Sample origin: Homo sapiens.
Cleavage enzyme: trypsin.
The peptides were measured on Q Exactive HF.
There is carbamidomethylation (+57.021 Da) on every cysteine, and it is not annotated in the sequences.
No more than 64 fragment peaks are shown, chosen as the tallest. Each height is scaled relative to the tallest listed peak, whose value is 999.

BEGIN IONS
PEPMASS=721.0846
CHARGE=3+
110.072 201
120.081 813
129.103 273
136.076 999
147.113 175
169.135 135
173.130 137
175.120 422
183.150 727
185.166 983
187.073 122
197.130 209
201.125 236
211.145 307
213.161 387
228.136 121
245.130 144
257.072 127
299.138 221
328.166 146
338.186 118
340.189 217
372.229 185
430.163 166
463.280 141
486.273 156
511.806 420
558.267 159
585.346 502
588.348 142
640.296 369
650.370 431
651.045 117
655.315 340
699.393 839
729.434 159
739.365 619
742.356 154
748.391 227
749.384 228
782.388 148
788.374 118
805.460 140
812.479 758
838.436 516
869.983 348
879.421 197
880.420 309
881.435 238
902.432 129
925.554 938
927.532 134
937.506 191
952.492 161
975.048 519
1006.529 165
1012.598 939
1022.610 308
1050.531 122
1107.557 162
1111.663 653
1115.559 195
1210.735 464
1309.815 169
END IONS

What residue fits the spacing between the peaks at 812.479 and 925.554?
Delta = 113.075; match: leucine or isoleucine (L/I) (residue mass 113.084).

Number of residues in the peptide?
Its length is 21 residues.

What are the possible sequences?
IVPLENGEVVVSLINGRPGAK (99%)

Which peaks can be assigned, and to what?
129.103 [y1-H2O], 147.113 [y1], 169.135 [VP-CO internal], 183.150 [PL-CO internal], 185.166 [a2], 187.073 [GE internal], 197.130 [VP internal], 201.125 [y2-NH3], 211.145 [PL internal], 213.161 [b2], 228.136 [IN internal], 340.189 [PLE internal], 372.229 [y4], 430.163 [ENGE internal], 463.280 [y9++], 585.346 [y6], 640.296 [PLENGE internal], 650.370 [y19+++], 699.393 [y7], 805.460 [y16++], 812.479 [y8], 869.983 [y17++], 925.554 [y9], 975.048 [y19++], 1012.598 [y10], 1111.663 [y11], 1210.735 [y12], 1309.815 [y13]